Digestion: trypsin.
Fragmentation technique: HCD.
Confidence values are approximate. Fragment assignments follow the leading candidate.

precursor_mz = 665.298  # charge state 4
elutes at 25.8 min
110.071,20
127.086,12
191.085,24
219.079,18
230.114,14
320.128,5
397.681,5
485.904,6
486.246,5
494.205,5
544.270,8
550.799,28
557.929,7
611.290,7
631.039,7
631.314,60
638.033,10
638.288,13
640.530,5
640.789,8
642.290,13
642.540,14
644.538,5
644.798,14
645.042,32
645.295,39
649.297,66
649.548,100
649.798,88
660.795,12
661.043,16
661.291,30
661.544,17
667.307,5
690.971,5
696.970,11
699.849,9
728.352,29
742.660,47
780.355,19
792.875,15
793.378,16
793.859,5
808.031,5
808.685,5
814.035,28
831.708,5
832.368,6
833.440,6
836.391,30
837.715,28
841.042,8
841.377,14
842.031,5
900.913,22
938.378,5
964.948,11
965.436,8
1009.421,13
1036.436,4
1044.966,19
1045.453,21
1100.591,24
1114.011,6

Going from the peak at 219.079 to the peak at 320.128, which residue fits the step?
The difference is 101.049, which corresponds to threonine (T), residue mass 101.048.

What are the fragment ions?
611.290,y4
631.314,y9^2+
699.849,y10^2+
728.352,y11^2+
485.904,y11^3+
792.875,y12^2+
836.391,y13^2+
557.929,y13^3+
900.913,y14^2+
964.948,y15^2+
1044.966,y16^2+
696.970,y16^3+
742.660,y17^3+
780.355,y18^3+
814.035,y19^3+
837.715,y20^3+
219.079,b2
320.128,b3
494.205,b8^2+
1036.436,y16-NH3^2+
191.085,a2
649.297,prec-CH4SO^4+
660.795,prec-H2O^4+
661.043,prec-NH3^4+
110.071,immonium H
649.548,prec-CH4SO^4+ isotope
649.798,prec-CH4SO^4+ 2nd isotope
661.291,prec-NH3^4+ isotope
661.544,prec-NH3^4+ 2nd isotope
793.378,y12^2+ isotope

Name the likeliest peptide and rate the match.
* M[Oxidation]ATLHC[Carbamidomethyl]QESEGHPRPHYSWYR: 99%

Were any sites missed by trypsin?
Zero missed sites.

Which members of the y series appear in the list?
y4, y9, y10, y11, y12, y13, y14, y15, y16, y17, y18, y19 and y20.

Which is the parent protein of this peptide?
Junctional adhesion molecule C (JAM3, Q9BX67), residues 155 to 175.

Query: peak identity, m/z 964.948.
The signal at m/z 964.948 is annotated y15^2+: the last 15 residues (QESEGHPRPHYSWYR), charge 2+.